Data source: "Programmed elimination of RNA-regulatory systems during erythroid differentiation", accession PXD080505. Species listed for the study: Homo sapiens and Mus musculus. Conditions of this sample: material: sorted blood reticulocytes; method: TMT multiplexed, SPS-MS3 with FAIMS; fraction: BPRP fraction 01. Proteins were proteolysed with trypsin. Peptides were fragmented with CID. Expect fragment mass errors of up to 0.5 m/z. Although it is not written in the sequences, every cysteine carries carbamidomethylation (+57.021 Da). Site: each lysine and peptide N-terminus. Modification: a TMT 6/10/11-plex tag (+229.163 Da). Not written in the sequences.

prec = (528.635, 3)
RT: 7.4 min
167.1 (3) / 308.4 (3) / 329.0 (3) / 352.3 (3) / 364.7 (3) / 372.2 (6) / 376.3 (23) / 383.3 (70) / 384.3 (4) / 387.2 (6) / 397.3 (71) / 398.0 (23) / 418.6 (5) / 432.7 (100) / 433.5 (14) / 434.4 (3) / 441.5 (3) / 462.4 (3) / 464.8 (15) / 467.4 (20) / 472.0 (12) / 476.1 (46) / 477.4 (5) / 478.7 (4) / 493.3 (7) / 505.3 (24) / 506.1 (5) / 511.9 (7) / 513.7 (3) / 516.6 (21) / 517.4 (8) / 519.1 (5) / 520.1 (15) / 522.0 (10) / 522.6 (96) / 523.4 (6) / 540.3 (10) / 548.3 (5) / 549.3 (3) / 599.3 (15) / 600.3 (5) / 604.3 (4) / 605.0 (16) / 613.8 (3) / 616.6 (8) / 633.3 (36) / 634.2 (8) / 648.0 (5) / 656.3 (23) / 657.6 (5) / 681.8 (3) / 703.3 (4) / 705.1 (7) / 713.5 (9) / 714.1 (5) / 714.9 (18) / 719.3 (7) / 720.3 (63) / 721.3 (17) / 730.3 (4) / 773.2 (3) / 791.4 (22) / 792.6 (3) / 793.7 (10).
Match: AAVQGHASQEK, 0.99
Calculated monoisotopic mass: 1582.8833 Da
Matched intensity: 64%
Backbone bonds with an ion: 8 of 10
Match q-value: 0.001
Neutral mass: 1582.883 Da
Peak identities:
y1 +K	376.3
y2 +E	505.3
y3 +Q	633.3
y4 +S	720.3
y5 +A	791.4
y6^2 +H	464.8
y7^2 +G	493.3
b2 +AA	372.2
b4 +VQ	599.3
b5 +G	656.3
b6^2 +H	397.3
b7^2 +A	432.7
b8^2 +S	476.1
b9^2 +Q	540.3
b10^2 +E	605.0
y4-17	703.3
b8-18^2	467.4
parent-18^3	522.6
b4 13C	600.3
y3 13C	634.2
y4 13C	721.3